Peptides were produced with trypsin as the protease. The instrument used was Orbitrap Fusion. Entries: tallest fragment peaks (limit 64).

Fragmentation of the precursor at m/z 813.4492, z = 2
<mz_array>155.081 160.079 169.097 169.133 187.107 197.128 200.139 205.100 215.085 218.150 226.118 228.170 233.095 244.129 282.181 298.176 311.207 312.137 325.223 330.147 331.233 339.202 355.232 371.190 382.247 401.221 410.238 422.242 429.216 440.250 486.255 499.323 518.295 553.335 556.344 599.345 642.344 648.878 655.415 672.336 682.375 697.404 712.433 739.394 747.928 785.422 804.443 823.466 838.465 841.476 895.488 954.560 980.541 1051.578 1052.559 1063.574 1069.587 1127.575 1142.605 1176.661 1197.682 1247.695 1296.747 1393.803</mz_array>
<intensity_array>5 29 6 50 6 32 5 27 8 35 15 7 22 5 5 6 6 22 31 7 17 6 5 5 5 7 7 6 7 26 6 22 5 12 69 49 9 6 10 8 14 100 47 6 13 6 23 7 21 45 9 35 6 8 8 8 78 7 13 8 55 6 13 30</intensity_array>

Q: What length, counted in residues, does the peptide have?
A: A total of 16 residues.

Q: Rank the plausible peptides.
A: MTPVKDIEGVGPALAK (very high)

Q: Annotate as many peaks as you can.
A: y2 218.150, y3 331.233, y5 499.323, y6 556.344, y7 655.415, y8 712.433, y9 841.476, y10 954.560, y11 1069.587, y12 1197.682, y12²⁺ 599.345, y13 1296.747, y13²⁺ 648.878, y14 1393.803, y14²⁺ 697.404, y15²⁺ 747.928, b2 233.095, b3 330.147, b4 429.216, b6 672.336, b7 785.422, b11 1127.575, y2-H2O 200.139, y9-H2O 823.466, y11-H2O 1051.578, b2-H2O 215.085, b3-H2O 312.137, a2 205.100, a4 401.221, precursor-H2O²⁺ 804.443, internal GP 155.081, internal PA 169.097, internal PV-CO 169.133, internal PV 197.128, internal GPA 226.118, internal VK 228.170, internal KD 244.129, internal PAL 282.181, internal TPV 298.176, internal PVK 325.223, internal GPAL 339.202, internal PVKD 440.250, internal KDIE 486.255, internal PVKDI 553.335, internal PVKDIE 682.375